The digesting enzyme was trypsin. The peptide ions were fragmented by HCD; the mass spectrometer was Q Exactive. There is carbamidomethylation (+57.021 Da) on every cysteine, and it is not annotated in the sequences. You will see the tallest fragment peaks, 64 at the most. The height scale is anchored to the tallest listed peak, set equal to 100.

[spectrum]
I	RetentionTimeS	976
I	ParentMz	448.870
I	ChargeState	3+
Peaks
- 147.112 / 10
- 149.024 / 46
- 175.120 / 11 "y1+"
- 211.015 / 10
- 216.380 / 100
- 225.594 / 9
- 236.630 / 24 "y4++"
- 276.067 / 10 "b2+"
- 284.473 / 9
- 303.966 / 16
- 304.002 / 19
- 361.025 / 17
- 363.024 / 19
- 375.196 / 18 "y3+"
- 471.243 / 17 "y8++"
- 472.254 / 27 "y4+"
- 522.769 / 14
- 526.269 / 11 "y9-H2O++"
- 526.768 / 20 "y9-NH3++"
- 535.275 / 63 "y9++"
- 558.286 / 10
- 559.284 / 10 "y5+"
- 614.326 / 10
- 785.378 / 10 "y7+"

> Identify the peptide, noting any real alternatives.
DCQRPESPAER
Conf.: firm, 99%

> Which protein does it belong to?
Latent-transforming growth factor beta-binding protein 3 (LTBP3, A0AAA9SMP2), residues 1158 to 1168.

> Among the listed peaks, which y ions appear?
y1, y3, y4, y5, y7, y8 and y9.

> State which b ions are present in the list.
b2.